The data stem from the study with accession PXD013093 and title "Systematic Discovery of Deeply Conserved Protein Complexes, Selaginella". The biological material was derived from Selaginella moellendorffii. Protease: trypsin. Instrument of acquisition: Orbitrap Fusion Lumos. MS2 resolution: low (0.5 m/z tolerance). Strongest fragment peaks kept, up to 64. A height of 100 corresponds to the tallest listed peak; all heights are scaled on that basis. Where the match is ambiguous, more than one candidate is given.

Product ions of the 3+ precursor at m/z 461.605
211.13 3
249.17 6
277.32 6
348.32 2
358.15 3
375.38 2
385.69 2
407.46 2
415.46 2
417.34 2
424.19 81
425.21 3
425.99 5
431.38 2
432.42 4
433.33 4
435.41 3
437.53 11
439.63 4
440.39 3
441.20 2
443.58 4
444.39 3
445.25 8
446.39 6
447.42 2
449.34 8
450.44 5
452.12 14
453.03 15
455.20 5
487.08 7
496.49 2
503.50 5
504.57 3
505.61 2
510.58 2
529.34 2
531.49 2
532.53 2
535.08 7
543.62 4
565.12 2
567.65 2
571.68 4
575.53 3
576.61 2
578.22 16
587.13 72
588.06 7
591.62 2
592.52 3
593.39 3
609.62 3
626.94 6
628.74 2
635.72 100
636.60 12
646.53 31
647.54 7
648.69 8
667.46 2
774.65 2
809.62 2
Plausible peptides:
- LPSIVVQDAQGKK (confidence 0.99)
Mods: none
Chemical formula: C61H107N17O19
Calculated monoisotopic mass: 1381.7929 Da
Protein match: Protein disulfide-isomerase (SELMODRAFT_142613, D8R0G0)
Location: 317-329
Precursor neutral mass: 1381.793 Da
Order not fixed by the main ion series: S3-V5, V6-Q7, D8-K13
Peak assignments:
211.13 3 b2
249.17 6 unassigned
277.32 6 unassigned
348.32 2 unassigned
358.15 3 unassigned
375.38 2 unassigned
385.69 2 unassigned
407.46 2 unassigned
415.46 2 unassigned
417.34 2 unassigned
424.19 81 y12(3+)
425.21 3 unassigned
425.99 5 unassigned
431.38 2 unassigned
432.42 4 unassigned
433.33 4 unassigned
435.41 3 unassigned
437.53 11 y8(2+)
439.63 4 unassigned
440.39 3 unassigned
441.20 2 unassigned
443.58 4 unassigned
444.39 3 unassigned
445.25 8 unassigned
446.39 6 unassigned
447.42 2 unassigned
449.34 8 unassigned
450.44 5 unassigned
452.12 14 unassigned
453.03 15 unassigned
455.20 5 unassigned
487.08 7 unassigned
496.49 2 unassigned
503.50 5 unassigned
504.57 3 unassigned
505.61 2 unassigned
510.58 2 unassigned
529.34 2 unassigned
531.49 2 unassigned
532.53 2 unassigned
535.08 7 unassigned
543.62 4 unassigned
565.12 2 unassigned
567.65 2 unassigned
571.68 4 unassigned
575.53 3 unassigned
576.61 2 unassigned
578.22 16 y11-H2O(2+) or y11-NH3(2+)
587.13 72 y11(2+)
588.06 7 unassigned
591.62 2 unassigned
592.52 3 unassigned
593.39 3 unassigned
609.62 3 unassigned
626.94 6 unassigned
628.74 2 unassigned
635.72 100 y12(2+)
636.60 12 unassigned
646.53 31 y6
647.54 7 y6 13C
648.69 8 unassigned
667.46 2 unassigned
774.65 2 unassigned
809.62 2 unassigned